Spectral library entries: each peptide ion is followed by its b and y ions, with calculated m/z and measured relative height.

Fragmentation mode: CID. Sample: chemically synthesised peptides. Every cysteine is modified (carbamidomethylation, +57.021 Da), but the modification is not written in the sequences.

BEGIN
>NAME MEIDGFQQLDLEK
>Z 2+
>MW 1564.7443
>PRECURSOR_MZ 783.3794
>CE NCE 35
# Product m/z, Intensity, label
261.090, 28, b2
276.155, 8, y2
373.208, 1, y6++
374.174, 18, b3
389.239, 26, y3
437.237, 1, y7++
489.201, 26, b4
504.266, 66, y4
539.282, 1, y9++
546.223, 6, b5
596.796, 3, y10++
617.350, 49, y5
653.338, 99, y11++
693.291, 24, b6
717.859, 9, y12++
745.409, 57, y6
821.350, 15, b7
873.468, 61, y7
949.408, 20, b8
1020.536, 26, y8
1062.492, 36, b9
1077.557, 99, y9
1177.519, 36, b10
1192.584, 100, y10
1290.604, 20, b11
1305.668, 48, y11
1419.646, 32, b12
1434.711, 3, y12
END

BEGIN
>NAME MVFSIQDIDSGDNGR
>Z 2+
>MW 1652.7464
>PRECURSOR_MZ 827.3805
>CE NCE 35
# Product m/z, Intensity, label
346.183, 17, y3
378.185, 9, b3
417.191, 1, y8++
461.210, 10, y4
465.217, 7, b4
518.232, 18, y5
578.301, 20, b5
595.276, 9, y11++
605.264, 47, y6
706.359, 20, b6
712.326, 78, y13++
720.291, 96, y7
761.860, 14, y14++
821.386, 1, b7
833.375, 9, y8
934.470, 23, b8
948.402, 66, y9
1049.497, 23, b9
1076.460, 100, y10
1136.529, 9, b10
1189.544, 9, y11
1193.551, 5, b11
1276.576, 28, y12
1308.578, 7, b12
1422.621, 3, b13
1423.645, 12, y13
1479.642, 2, b14
END

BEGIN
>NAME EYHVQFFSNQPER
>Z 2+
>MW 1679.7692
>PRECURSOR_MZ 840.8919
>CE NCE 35
# Product m/z, Intensity, label
293.113, 1, b2
304.162, 1, y2
401.214, 26, y3
430.172, 29, b3
439.212, 1, y7++
476.222, 1, b7++
529.241, 28, b4
529.273, 28, y4
626.309, 2, y10++
643.316, 11, y5
657.299, 17, b5
689.315, 1, b11++
694.839, 100, y11++
730.348, 36, y6
753.836, 1, b12++
776.371, 19, y12++
804.367, 17, b6
877.416, 44, y7
951.436, 14, b7
1024.485, 54, y8
1038.468, 4, b8
1152.511, 91, b9
1152.543, 91, y9
1251.612, 34, y10
1280.569, 17, b10
1377.622, 1, b11
1388.671, 2, y11
1506.665, 4, b12
1551.734, 1, y12
END